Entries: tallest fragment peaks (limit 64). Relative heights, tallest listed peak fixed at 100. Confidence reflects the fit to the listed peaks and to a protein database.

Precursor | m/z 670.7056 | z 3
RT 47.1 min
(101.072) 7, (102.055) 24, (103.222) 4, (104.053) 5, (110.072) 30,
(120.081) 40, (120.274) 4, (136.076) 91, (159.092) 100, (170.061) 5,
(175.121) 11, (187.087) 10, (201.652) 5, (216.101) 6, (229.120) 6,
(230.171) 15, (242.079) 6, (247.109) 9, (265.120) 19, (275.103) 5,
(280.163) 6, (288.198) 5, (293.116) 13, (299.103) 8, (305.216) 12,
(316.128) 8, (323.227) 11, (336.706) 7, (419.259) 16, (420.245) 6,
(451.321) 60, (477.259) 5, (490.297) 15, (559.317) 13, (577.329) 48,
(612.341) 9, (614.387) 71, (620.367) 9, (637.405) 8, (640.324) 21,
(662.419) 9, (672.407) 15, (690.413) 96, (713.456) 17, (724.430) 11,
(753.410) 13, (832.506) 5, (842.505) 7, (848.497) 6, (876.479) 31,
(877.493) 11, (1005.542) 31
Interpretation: [+304.2071]-NASLWEYEVYK[+304.2071] (fairly confident, 90%)
Formula: C82[13C]14H142N16[15N]4O26 | Calculated monoisotopic mass: 2009.0755 Da | Precursor error: +9.7 ppm | Share of listed intensity explained: 67% | Backbone bonds with an ion: 9 of 10 | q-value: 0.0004 | Protein match: Vacuolar protein sorting-associated protein 41 homolog (Vps41, Q5KU39) | Protein positions: 424-434 | Measured neutral mass: 2009.095 Da
Explained peaks:
imm(E): 102.055
imm(Y): 136.076
imm(W): 159.092
int EV: 229.120
int EY-28: 265.120
int EY-18: 275.103
int EY: 293.116
whole tag: 305.216
int WE: 316.128
b(1): 419.259
y(1): 451.321
b(2): 490.297
b(3)-18: 559.317
b(3): 577.329
y(2): 614.387
a(4): 662.419
b(4)-18: 672.407
b(4): 690.413
y(3): 713.456
y(4): 842.505
b(6): 1005.542

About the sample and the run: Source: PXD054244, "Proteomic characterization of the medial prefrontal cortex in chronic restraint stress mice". The biological material was derived from Mus musculus. Experimental condition: material: medial prefrontal cortex. Cleaved with trypsin. Source instrument: Orbitrap Fusion Lumos.